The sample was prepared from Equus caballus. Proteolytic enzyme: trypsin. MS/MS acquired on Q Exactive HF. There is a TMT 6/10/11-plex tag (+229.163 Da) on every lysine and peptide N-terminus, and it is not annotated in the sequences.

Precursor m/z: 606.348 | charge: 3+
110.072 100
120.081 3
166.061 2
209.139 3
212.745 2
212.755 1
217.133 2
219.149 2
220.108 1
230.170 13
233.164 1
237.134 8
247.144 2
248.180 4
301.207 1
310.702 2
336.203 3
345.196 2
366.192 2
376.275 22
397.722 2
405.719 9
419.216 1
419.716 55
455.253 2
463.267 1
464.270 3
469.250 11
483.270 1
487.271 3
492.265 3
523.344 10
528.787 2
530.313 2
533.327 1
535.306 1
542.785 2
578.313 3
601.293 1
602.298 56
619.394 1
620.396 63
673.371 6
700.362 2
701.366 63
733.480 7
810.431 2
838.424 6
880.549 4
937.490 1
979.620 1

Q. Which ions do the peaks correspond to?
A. imm. H at 110.072 | imm. F at 120.081 | VH-CO internal at 209.139 | VF-CO internal at 219.149 | whole tag at 230.170 | VH internal at 237.134 | VF internal at 247.144 | b1 at 301.207 | y3^2 at 310.702 | VHV internal at 336.203 | y1 at 376.275 | b6^2 at 419.716 | b7^2 at 469.250 | VHVF internal at 483.270 | b3 at 487.271 | y2 at 523.344 | b8^2 at 542.785 | b4 at 602.298 | y3 at 620.396 | a5 at 673.371 | b5 at 701.366 | y4 at 733.480 | a6 at 810.431 | b6 at 838.424 | y5 at 880.549 | b7 at 937.490 | y6 at 979.620

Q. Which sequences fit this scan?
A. AGEDVHVFIPFK, 0.99

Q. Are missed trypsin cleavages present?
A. It has none.

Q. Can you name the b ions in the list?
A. b1, b3, b4, b5, b6, b7 and b8.